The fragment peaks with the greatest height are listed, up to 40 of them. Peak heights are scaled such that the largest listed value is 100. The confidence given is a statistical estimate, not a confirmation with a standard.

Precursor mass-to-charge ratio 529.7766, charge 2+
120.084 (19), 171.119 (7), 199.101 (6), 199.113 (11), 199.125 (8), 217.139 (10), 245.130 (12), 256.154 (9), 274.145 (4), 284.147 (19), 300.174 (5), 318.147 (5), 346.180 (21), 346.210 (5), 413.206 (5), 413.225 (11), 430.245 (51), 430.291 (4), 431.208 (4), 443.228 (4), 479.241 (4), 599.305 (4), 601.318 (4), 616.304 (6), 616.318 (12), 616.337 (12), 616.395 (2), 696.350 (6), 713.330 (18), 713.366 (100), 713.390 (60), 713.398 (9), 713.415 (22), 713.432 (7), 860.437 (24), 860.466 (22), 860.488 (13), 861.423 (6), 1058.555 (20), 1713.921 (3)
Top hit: TPFPWPASR, 0.99
Theoretical neutral mass: 1057.5345 Da | Precursor mass error: +3.9 ppm | Intensity explained: 46% | Bond coverage: 5 of 8 | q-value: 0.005
Annotation:
430.25 → y4
616.32 → y5
713.37 → y6
860.44 → y7
479.24 → y8 2+
199.11 → b2
346.18 → b3
443.23 → b4
245.13 → y2-NH3
413.21 → y4-NH3
599.31 → y5-NH3
696.35 → y6-NH3
171.12 → a2
431.21 → int FPW

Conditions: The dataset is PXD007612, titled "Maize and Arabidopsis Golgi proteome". The study's record names Arabidopsis thaliana and Zea mays. The protease used was trypsin. Run on TripleTOF 5600.